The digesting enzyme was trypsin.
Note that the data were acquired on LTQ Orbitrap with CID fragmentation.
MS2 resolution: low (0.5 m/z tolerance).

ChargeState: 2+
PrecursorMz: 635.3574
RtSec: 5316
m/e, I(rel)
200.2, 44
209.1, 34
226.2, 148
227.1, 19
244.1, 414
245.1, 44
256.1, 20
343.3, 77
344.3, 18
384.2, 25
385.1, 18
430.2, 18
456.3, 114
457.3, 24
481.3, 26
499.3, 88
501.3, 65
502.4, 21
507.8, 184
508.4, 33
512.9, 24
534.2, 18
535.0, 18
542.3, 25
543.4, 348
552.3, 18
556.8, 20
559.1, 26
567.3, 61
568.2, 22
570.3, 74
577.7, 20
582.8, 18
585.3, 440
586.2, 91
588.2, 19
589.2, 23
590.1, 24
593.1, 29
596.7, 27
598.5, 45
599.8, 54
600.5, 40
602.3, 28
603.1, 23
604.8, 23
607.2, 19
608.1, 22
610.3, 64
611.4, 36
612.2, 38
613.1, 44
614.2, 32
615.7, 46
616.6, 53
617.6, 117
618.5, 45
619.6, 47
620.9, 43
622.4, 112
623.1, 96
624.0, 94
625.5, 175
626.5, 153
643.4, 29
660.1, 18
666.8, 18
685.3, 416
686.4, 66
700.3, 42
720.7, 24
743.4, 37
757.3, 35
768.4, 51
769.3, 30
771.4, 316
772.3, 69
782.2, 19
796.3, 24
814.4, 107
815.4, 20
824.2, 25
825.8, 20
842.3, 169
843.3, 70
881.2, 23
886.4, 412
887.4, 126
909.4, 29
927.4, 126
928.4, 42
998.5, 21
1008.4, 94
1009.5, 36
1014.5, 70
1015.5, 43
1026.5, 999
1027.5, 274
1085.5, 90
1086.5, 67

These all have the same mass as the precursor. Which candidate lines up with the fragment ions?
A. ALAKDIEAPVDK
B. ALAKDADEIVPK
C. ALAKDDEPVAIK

Choice B, ALAKDADEIVPK.

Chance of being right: 0.99
Explained peaks:
y2 +PK 244.1
y4 +IV 456.3
y5 +E 585.3
y6 +D 700.3
y7 +A 771.4
y8 +D 886.4
y9 +K 1014.5
y9^2+ 507.8
y10 +A 1085.5
y10^2+ 543.4
b3 +ALA 256.1
b4 +K 384.2
b5 +D 499.3
b6 +A 570.3
b7 +D 685.3
b8 +E 814.4
b9 +I 927.4
b10 +V 1026.5
y5-H2O 567.3
b5-H2O 481.3
b6-H2O 552.3
b8-H2O 796.3
b9-H2O 909.4
b10-H2O 1008.4
a6 542.3
a10 998.5
y4 13C 457.3
y5-H2O 13C 568.2
y5 13C 586.2
b7 13C 686.4
y7 13C 772.3
b8 13C 815.4
y8 13C 887.4
b9 13C 928.4
y9 13C 1015.5
b10 13C 1027.5
y10 13C 1086.5